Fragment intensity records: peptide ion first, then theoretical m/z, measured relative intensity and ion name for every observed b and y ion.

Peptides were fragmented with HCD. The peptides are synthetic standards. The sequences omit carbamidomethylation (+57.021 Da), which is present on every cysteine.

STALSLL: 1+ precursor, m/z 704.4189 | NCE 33
189.087|0.111 "b2"
245.186|0.244 "y2"
260.124|1.000 "b3"
332.218|0.156 "y3"
373.208|0.378 "b4"
460.240|0.400 "b5"
573.324|0.067 "b6"

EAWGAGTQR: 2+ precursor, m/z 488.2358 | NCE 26
175.119|0.070 "y1"
201.087|0.090 "b2"
303.178|0.030 "y2"
387.166|0.040 "b3"
388.196|0.280 "y7++"
404.225|0.060 "y3"
444.188|0.040 "b4"
461.247|0.610 "y4"
515.225|0.010 "b5"
532.284|0.300 "y5"
589.305|1.000 "y6"
775.385|0.290 "y7"
846.422|0.020 "y8"

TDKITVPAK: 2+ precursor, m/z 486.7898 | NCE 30
147.113|0.270 "y1"
217.082|0.110 "b2"
218.150|0.100 "y2"
315.203|1.000 "y3"
345.177|0.130 "b3"
378.753|0.390 "y7++"
414.271|0.090 "y4"
436.266|0.140 "y8++"
458.261|0.200 "b4"
515.319|0.440 "y5"
559.309|0.050 "b5"
628.403|0.440 "y6"
658.377|0.170 "b6"
755.430|0.020 "b7"
756.498|0.180 "y7"
826.467|0.040 "b8"
871.525|0.040 "y8"

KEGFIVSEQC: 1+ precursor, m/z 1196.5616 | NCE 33
179.048|0.140 "y1"
258.145|0.240 "b2"
307.107|0.220 "y2"
315.166|0.090 "b3"
436.150|0.030 "y3"
462.235|0.320 "b4"
523.182|0.120 "y4"
575.319|0.910 "b5"
622.250|0.100 "y5"
674.387|1.000 "b6"
735.334|0.060 "y6"
761.419|0.270 "b7"
890.462|0.320 "b8"
1018.520|0.260 "b9"

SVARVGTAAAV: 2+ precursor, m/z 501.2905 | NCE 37
118.086|0.550 "y1"
187.108|0.130 "b2"
189.123|0.560 "y2"
258.145|0.020 "b3"
260.160|0.030 "y3"
336.195|0.030 "b7++"
371.714|0.060 "b8++"
407.233|0.020 "b9++"
414.246|0.130 "b4"
513.314|0.030 "b5"
570.336|0.050 "b6"
671.383|0.220 "b7"
742.421|0.820 "b8"
744.436|0.020 "y8"
813.458|1.000 "b9"
815.473|0.230 "y9"
884.495|0.350 "b10"